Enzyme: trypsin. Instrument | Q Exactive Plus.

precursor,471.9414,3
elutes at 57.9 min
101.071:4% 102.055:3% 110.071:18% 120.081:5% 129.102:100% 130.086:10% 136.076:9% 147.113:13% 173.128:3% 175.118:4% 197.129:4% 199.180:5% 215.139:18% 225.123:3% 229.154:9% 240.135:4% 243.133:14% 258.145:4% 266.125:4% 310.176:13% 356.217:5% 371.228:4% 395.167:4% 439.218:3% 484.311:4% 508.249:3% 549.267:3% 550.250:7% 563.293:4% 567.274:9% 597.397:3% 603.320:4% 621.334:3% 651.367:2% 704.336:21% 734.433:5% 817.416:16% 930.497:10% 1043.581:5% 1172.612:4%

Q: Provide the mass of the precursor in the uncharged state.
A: It comes to 1412.802 Da, via (m/z − 1.00728) × 3.

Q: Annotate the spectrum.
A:
  147.113 y1
  310.176 y2
  439.218 y3
  567.274 y4
  704.336 y5
  817.416 y6
  930.497 y7
  1043.581 y8
  1172.612 y9
  371.228 b3
  484.311 b4
  597.397 b5
  129.102 y1-H2O
  130.086 y1-NH3
  549.267 y4-H2O
  550.250 y4-NH3
  215.139 int. EL-CO
  225.123 int. EL-H2O
  240.135 int. KE-H2O
  243.133 int. EL
  258.145 int. KE
  266.125 int. HQ
  356.217 int. ELI
  395.167 int. HQE
  508.249 int. IHQE
  101.071 Imm-Q
  102.055 Imm-E
  110.071 Imm-H
  136.076 Imm-Y

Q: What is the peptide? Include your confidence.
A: IKELIIHQEYK (99%)

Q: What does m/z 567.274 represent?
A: The peak at m/z 567.274 is y4: the last 4 residues (QEYK), charge 1+.

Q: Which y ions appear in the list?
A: y1, y2, y3, y4, y5, y6, y7, y8 and y9.

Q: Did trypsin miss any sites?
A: Yes: after K2 (1 in all).

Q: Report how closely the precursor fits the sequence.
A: The calculated m/z comes out at 471.9415, for an error of -0.3 ppm.